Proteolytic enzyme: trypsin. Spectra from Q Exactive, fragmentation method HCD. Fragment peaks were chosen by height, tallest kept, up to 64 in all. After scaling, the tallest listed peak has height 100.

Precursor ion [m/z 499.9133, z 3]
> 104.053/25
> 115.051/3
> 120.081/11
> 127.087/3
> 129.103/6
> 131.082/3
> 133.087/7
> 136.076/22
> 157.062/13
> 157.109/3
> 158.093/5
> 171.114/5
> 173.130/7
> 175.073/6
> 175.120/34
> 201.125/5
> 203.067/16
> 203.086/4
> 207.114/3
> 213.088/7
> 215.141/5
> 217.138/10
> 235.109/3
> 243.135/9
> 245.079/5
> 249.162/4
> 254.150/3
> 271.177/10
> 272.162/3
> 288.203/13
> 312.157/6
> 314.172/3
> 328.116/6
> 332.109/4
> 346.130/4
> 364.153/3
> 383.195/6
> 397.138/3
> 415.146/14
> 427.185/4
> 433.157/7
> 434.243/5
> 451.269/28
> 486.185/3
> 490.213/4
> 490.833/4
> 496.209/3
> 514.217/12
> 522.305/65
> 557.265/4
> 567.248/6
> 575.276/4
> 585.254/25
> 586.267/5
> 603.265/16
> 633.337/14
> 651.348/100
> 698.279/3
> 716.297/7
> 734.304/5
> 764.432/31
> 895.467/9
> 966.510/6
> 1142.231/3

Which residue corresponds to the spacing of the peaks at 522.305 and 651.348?
A difference of 129.043 is observed; it matches glutamate (E), residue mass 129.043.

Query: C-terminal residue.
Arginine, R.

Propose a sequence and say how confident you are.
SDETVAMIEAYLR (0.99)

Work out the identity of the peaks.
651.348 y5, 522.305 y4, 175.120 y1, 764.432 y6, 451.269 y3, 104.053 immonium M, 585.254 b6-H2O, 136.076 immonium Y, 203.067 b2, 603.265 b6, 633.337 y5-H2O, 415.146 b4-H2O, 288.203 y2, 514.217 b5-H2O, 271.177 y2-NH3, 243.135 int. IE, 895.467 y7, 716.297 b7-H2O, 173.130 int. TV-CO, 433.157 b4, 175.073 a2, 966.510 y8, 245.079 int. DE, 434.243 y3-NH3, 734.304 b7, 201.125 int. TV, 215.141 int. IE-CO, 158.093 y1-NH3, 171.114 int. VA, 203.086 int. AM, 332.109 b3, 157.109 y1-H2O, 272.162 int. TVA, 364.153 int. EAY, 207.114 int. AY-CO, 314.172 int. IEA, 254.150 int. TVA-H2O, 235.109 int. AY

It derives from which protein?
Aconitate hydratase 3, mitochondrial (ACO3, Q9SIB9, Arabidopsis thaliana), residues 422 to 434 (not unique: other genes encoding it, 1).

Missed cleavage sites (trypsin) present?
No site was missed.